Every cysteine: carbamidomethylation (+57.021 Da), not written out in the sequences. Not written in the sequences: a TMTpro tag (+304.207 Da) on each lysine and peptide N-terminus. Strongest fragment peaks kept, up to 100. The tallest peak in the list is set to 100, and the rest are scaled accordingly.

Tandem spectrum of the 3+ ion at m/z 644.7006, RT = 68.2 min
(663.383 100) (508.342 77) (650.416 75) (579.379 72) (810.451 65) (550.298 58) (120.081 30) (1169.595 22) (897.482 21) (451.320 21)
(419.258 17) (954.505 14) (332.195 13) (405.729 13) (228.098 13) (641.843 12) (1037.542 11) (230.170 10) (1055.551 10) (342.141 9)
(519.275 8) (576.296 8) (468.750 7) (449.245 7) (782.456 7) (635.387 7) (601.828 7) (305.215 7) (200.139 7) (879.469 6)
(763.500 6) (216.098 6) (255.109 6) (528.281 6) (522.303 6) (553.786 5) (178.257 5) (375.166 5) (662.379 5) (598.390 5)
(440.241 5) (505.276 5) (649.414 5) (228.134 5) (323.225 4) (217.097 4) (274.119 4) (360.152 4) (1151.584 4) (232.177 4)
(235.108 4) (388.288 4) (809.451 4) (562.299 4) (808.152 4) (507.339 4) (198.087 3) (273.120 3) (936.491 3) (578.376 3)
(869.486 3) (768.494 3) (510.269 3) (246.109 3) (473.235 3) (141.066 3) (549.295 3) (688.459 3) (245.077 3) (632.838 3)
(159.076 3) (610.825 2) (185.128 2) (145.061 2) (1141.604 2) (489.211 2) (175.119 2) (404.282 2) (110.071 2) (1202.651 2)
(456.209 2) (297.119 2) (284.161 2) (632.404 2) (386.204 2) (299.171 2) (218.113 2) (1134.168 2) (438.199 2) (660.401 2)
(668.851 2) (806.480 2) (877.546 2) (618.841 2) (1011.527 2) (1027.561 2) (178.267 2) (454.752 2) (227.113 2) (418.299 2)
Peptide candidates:
1. NMLFSGTNIAAGK (0.99)
Molecular formula: C73[13C]14H144N18[15N]4O24S | Intensity explained: 75% | Bonds covered: 12 of 12 | Stretches of unproven order: none
Explained peaks: [(120.08, "imm F"), (141.07, "int. GT-18"), (145.06, "int. SG"), (159.08, "int. GT"), (185.13, "int. IA"), (198.09, "int. TN-18"), (200.14, "int. NI-28"), (216.10, "int. TN"), (217.10, "int. FS-18"), (228.10, "int. SGT-18"), (228.13, "int. NI"), (235.11, "int. FS"), (246.11, "int. SGT"), (255.11, "int. GTN-18"), (273.12, "int. GTN"), (299.17, "int. NIA"), (305.22, "intact tag"), (360.15, "int. SGTN"), (386.20, "int. GTNI"), (419.26, "b1"), (451.32, "y1"), (508.34, "y2"), (522.30, "a2"), (550.30, "b2"), (579.38, "y3"), (632.40, "y4-18"), (635.39, "a3"), (650.42, "y4"), (663.38, "b3"), (763.50, "y5"), (782.46, "a4"), (810.45, "b4"), (869.49, "a5"), (877.55, "y6"), (879.47, "b5-18"), (897.48, "b5"), (936.49, "b6-18"), (954.51, "b6"), (1027.56, "a7"), (1037.54, "b7-18"), (1055.55, "b7"), (1141.60, "a8"), (1151.58, "b8-18"), (1169.60, "b8")]

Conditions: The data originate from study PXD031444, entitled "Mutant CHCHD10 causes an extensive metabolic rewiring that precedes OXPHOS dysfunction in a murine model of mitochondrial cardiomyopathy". The sample was obtained from Mus musculus. Recorded for this sample: material: heart. Protein digestion was performed with trypsin. Spectra from Orbitrap Fusion Lumos, fragmentation method HCD.